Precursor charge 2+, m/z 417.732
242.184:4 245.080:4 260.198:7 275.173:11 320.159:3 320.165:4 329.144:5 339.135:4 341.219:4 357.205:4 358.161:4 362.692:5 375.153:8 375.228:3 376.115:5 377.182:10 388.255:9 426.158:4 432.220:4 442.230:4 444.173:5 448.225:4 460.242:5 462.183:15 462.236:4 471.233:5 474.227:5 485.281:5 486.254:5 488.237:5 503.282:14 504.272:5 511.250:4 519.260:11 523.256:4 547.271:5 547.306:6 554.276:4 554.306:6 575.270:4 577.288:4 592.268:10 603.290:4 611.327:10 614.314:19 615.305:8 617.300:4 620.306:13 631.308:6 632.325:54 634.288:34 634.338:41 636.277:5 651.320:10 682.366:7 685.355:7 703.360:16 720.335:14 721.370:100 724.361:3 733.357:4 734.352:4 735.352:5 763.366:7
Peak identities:
260.20,y2
375.23,y3
547.31,y5
634.34,y6
721.37,y7
460.24,b5
575.27,b6
703.36,y7-H2O
442.23,b5-H2O
547.27,a6
375.15,internal SATD
Ranking: {"ISSATDIK": "98%"}
PTMs: none
Chemical formula: C35H63N9O14
Monoisotopic mass: 833.4494 Da
Intensity explained: 32%
Bond coverage: 5 of 7
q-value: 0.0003
Observed mass: 833.449 Da

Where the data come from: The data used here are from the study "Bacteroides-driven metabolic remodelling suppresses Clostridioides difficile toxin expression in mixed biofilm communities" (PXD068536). This one is from Phocaeicola dorei CL02T00C15. Sample details: strain: CL02T00C15; medium: SAB+ broth. Enzyme used for proteolysis: trypsin. What were the spectra measured on? timsTOF Pro.